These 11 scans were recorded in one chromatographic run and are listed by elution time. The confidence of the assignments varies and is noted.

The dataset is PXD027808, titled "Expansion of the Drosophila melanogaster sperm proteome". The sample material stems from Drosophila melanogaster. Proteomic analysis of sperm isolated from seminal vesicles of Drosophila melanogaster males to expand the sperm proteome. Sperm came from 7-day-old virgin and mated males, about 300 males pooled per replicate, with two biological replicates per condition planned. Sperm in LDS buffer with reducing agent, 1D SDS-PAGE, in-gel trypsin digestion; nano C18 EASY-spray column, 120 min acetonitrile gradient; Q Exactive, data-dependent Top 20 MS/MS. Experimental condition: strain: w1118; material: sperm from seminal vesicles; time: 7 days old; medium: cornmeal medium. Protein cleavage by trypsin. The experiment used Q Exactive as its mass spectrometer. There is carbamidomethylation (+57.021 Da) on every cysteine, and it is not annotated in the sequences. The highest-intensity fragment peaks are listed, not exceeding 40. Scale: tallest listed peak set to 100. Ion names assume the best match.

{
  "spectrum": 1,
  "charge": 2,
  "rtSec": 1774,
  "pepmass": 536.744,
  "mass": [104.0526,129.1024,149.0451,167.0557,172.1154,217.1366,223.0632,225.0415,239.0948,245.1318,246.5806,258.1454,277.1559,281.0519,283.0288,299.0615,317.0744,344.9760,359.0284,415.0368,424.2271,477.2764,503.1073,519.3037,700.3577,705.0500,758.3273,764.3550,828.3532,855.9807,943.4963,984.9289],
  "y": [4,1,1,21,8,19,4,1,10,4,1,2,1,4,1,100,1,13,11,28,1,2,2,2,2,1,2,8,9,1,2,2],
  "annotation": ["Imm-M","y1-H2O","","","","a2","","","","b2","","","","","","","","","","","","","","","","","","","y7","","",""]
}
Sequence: MIATM(ox)QSM(ox)K, 0.60

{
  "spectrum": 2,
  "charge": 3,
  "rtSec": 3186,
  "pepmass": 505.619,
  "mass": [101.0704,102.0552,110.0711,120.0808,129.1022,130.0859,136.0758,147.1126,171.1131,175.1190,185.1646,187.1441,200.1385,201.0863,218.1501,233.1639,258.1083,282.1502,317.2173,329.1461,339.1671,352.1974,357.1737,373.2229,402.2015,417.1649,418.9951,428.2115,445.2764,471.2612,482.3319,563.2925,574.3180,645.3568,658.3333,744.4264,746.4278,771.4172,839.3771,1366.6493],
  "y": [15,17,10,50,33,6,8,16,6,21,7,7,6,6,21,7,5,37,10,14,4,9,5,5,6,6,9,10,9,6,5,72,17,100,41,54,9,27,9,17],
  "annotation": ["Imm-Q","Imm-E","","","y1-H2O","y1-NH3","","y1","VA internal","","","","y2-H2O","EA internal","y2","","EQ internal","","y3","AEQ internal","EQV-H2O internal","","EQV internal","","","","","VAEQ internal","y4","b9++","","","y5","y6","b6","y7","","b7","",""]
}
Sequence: LKEASEIVAEQVAK, 0.99
Protein match: Dynein axonemal heavy chain 7 (Dhc36C, A0A6H2EJG3); Taxon: Drosophila melanogaster

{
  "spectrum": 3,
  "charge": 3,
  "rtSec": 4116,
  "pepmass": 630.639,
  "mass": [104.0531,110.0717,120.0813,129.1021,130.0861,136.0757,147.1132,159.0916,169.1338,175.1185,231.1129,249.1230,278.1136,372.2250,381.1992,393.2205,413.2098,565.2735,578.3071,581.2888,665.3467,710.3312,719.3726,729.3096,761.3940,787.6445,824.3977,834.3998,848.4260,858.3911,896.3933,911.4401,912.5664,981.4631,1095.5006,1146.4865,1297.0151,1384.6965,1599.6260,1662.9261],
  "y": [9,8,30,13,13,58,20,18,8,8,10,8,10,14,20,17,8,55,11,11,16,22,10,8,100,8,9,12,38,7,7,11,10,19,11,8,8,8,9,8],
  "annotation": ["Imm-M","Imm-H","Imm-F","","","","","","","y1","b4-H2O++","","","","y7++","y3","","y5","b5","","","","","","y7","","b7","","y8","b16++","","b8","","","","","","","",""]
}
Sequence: NNLHVVM(ox)SMSPVGDAFR, 0.98
Protein match: Dynein heavy chain at 16F (Dhc16F, Q9VWZ3); Taxon: Drosophila melanogaster

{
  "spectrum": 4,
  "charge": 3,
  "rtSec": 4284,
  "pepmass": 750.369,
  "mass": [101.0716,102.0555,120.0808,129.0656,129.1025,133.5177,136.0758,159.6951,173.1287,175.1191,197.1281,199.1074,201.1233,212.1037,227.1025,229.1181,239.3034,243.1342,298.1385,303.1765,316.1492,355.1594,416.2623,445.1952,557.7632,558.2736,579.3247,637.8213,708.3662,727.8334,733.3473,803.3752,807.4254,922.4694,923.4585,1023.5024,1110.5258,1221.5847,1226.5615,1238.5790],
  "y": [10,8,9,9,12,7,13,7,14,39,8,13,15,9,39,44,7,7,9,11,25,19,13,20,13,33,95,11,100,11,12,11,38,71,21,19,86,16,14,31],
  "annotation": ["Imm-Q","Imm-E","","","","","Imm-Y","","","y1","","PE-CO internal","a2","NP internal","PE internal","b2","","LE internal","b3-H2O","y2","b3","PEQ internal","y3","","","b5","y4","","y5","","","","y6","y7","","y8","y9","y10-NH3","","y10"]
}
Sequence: LDSLEINPEQSTDVEYLQR, 0.99

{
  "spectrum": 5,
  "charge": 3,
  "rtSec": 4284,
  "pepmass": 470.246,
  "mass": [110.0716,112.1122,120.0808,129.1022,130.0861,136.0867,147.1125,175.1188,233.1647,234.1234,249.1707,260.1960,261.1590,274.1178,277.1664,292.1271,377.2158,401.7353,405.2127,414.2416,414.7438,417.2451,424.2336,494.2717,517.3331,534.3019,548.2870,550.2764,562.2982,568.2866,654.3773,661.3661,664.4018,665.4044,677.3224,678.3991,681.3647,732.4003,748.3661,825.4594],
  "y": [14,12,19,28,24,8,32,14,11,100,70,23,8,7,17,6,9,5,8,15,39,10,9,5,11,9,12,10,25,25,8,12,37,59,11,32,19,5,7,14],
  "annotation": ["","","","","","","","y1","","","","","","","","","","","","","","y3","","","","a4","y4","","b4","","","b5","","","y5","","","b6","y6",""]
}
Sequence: RYLEVAEMLER, 0.90
Protein match: Male fertility factor kl3 (kl-3, A8Y5B7); Taxon: Drosophila melanogaster

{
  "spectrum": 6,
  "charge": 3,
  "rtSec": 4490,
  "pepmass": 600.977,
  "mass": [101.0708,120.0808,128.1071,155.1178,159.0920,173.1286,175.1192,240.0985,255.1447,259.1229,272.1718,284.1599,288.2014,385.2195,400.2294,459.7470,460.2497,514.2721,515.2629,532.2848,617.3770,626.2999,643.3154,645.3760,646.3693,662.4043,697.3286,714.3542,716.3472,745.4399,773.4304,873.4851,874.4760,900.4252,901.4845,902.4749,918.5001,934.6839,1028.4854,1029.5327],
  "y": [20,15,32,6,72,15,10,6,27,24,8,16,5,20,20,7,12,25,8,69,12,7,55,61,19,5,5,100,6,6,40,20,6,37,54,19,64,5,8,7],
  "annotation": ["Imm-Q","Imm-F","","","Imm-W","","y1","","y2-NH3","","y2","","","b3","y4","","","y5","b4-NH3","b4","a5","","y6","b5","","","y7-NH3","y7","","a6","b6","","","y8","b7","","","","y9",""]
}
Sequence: RIDFIQQWAENGAPR, 0.99
Protein match: Dynein heavy chain at 16F (Dhc16F, Q9VWZ3); Taxon: Drosophila melanogaster

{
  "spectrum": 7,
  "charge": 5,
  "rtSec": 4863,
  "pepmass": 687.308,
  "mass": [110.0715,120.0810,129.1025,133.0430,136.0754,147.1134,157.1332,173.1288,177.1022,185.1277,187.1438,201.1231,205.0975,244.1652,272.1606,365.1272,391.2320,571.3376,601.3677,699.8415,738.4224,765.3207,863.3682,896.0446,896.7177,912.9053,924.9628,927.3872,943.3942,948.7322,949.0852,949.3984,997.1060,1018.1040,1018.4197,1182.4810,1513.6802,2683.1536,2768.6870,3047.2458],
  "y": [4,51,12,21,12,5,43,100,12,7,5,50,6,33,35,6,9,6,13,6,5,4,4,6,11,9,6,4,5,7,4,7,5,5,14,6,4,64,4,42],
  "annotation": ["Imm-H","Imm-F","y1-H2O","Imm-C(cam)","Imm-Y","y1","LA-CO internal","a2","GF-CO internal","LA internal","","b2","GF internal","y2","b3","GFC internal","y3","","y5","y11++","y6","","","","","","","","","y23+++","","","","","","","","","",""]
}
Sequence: SLAIGFCPSHDGGYFM(ox)YDCQEKDHPLFPK, 0.90
Protein match: MIP05510p (CG12973, Q9VP43); Taxon: Drosophila melanogaster

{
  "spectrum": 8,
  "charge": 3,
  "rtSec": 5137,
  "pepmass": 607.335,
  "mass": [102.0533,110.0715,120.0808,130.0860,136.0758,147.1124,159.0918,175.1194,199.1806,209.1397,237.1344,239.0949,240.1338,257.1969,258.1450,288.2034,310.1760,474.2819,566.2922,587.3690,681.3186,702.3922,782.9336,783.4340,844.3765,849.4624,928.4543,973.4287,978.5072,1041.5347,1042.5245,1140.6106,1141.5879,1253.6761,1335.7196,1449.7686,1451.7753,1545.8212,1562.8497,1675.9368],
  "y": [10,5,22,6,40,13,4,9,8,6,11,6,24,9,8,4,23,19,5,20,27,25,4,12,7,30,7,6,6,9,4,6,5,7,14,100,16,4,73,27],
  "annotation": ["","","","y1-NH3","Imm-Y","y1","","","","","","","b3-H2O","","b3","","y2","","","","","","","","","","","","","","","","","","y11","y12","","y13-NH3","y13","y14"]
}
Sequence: GSLINSLRDDLNLVYK, 0.90
Probable co-eluting peptide: HVTIDDYEFDIWIR (3+, m/z 607.96): y1 175.1194, b2 237.1344, y2 288.2034, y3 474.2819, b5 566.2922, y4 587.3690, b6 681.3186, y5 702.3922, y6 849.4624, b8 973.4287, y7 978.5072

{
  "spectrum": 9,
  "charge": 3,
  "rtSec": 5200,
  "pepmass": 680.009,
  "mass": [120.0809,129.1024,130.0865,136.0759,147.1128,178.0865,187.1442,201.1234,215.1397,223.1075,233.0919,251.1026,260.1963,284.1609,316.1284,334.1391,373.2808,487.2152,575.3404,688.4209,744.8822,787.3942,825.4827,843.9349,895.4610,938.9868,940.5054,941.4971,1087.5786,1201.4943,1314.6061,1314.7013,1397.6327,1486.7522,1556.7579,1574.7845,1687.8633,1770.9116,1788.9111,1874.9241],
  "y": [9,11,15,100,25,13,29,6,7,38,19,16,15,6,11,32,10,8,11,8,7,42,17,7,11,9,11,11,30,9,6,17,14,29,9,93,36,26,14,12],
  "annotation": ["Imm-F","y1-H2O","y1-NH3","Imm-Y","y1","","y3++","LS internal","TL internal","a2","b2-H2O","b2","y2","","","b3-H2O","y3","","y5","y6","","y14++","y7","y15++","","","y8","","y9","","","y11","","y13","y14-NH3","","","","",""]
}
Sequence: YSTLSGDNLFDHLSDIIK, 0.99
Protein match: GH13165p (Rsph4a, Q9W1D3); Taxon: Drosophila melanogaster

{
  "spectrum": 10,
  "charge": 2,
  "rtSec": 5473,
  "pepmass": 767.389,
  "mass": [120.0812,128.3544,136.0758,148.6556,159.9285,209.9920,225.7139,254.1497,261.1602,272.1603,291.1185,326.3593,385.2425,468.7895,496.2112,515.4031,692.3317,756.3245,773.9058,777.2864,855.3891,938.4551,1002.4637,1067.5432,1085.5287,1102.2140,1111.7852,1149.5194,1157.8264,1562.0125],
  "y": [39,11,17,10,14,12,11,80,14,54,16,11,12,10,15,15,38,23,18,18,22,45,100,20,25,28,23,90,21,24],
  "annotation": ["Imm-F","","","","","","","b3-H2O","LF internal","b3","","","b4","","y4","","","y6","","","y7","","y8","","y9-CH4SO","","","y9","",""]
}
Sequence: ASILFFVLM(ox)DM(ox)SK, 0.99

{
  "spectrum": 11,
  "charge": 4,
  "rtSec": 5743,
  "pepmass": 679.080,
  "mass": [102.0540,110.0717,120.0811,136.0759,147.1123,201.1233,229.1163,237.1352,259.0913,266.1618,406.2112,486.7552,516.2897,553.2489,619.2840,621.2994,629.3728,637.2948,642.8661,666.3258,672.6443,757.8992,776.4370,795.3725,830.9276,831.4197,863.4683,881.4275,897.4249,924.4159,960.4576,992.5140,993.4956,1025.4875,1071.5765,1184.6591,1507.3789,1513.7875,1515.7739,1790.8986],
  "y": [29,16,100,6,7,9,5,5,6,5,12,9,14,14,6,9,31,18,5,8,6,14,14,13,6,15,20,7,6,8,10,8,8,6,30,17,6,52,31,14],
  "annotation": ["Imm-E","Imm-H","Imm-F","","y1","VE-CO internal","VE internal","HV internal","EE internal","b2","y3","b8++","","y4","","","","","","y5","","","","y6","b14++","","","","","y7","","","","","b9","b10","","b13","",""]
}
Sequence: KHVEPLMHVIVDDFEEEIM(ox)CVK, 0.99
Protein match: Male fertility factor kl5 (kl-5, Q5LJN5); Taxon: Drosophila melanogaster